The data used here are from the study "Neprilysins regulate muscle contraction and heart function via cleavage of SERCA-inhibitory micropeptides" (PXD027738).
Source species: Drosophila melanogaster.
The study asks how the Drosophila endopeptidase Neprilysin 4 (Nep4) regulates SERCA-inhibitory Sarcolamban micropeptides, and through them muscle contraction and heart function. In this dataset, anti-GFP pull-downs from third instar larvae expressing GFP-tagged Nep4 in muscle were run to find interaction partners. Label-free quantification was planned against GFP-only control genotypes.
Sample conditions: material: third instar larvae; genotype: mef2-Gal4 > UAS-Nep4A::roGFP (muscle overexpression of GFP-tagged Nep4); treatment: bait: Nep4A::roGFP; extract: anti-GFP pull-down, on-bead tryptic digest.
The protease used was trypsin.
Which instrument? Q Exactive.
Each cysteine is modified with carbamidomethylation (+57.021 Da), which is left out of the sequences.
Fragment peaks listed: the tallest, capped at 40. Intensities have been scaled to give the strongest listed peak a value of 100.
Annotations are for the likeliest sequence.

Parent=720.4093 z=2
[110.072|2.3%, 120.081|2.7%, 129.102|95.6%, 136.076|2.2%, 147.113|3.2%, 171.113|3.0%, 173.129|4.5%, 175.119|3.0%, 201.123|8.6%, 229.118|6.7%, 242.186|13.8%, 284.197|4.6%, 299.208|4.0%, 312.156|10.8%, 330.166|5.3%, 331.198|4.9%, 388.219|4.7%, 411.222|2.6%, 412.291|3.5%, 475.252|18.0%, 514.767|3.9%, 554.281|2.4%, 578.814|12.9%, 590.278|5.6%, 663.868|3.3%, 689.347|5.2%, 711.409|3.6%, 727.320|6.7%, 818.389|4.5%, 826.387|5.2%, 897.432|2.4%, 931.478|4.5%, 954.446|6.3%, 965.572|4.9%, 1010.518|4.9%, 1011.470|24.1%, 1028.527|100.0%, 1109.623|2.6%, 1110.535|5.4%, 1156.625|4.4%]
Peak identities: 147.113 [y1]; 331.198 [y3]; 388.219 [y4]; 475.252 [y5]; 590.278 [y6]; 689.347 [y7]; 818.389 [y8]; 931.478 [y9]; 1028.527 [y10]; 514.767 [y10(2+)]; 1156.625 [y11]; 578.814 [y11(2+)]; 663.868 [y13(2+)]; 171.113 [b2]; 284.197 [b3]; 412.291 [b4]; 965.572 [b9]; 1109.623 [b11]; 129.102 [y1-18]; 1010.518 [y10-18]; 711.409 [p-18(2+)]; 201.123 [int(EV-28)]; 229.118 [int(EV)]; 242.186 [int(LK)]; 299.208 [int(GLK)]; 554.281 [int(PLEVD)]
Possible sequences:
* LGLKPLEVDSGPSK, almost certain
Mass error: +0.6 ppm | Explained intensity: 80% | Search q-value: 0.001 | Source protein: LD23187p (Dmel\CG6686, Q95TU2) | Measured neutral mass: 1438.804 Da | Residues the ladder does not order: P12-S13